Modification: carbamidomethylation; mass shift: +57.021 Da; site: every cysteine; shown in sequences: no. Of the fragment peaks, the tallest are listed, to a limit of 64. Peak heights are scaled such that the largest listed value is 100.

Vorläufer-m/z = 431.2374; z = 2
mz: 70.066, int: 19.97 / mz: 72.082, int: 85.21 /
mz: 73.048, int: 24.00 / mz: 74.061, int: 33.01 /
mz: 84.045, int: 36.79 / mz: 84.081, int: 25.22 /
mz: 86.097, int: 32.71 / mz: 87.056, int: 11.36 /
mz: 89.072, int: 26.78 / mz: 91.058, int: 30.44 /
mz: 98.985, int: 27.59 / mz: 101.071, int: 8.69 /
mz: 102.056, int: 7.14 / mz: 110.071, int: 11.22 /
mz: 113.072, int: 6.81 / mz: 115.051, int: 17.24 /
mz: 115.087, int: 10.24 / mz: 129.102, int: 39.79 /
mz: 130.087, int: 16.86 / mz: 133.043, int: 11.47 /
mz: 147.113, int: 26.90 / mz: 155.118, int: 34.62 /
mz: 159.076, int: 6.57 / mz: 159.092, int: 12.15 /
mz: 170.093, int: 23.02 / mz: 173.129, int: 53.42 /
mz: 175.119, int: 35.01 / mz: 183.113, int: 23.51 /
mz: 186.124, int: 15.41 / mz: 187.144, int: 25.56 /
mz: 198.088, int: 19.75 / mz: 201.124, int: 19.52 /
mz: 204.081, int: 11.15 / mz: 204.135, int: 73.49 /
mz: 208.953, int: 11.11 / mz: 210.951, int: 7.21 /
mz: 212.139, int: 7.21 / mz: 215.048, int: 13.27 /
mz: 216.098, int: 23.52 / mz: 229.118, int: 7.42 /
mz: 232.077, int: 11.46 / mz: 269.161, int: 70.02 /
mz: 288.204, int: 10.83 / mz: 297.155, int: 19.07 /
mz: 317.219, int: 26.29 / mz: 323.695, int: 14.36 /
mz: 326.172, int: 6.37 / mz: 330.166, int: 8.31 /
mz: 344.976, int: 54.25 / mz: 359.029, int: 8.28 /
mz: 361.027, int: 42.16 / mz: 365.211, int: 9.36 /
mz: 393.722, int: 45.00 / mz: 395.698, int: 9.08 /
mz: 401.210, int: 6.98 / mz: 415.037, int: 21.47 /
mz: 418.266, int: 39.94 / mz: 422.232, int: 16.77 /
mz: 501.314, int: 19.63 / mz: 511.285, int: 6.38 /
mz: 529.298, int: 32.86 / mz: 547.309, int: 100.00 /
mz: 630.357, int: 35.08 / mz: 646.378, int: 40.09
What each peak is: Imm-V 72.082, Imm-T 74.061, Imm-E-H2O 84.045, Imm-K-NH3 84.081, Imm-L/I 86.097, a2 87.056, Imm-E 102.056, b2 115.051, y1-H2O 129.102, y1-NH3 130.087, y1 147.113, int GT 159.076, y2-H2O 186.124, b3-H2O 198.088, y4-NH3²⁺ 201.124, y2 204.135, b3 216.098, int VE 229.118, b4-H2O 297.155, y3 317.219, y6²⁺ 323.695, int TVE 330.166, y7-H2O²⁺ 365.211, y8-H2O²⁺ 393.722, y4 418.266, precursor-H2O²⁺ 422.232, y5-H2O 529.298, y5 547.309, y6 646.378
Match: GGTVETLGK [near certain]
Modified residues: none | Precursor error: -0.1 ppm | Matched intensity: 54% | Bonds covered: 7 of 8 | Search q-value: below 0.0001 | From protein: 3-ketoacyl-CoA thiolase (Thiolase I, acetyl-CoA transferase), in complex with FadB (fadA, Q0REJ4) | Protein positions: 198-206 | Protein's organism: Frankia alni | Order not shown by the fragments: none

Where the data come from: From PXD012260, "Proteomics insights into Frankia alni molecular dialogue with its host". Sampled organism(s): Frankia alni ACN14a. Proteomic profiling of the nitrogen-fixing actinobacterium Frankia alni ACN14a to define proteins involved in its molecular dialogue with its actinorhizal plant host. Protease for the digest: trypsin. Acquisition instrument: Q Exactive.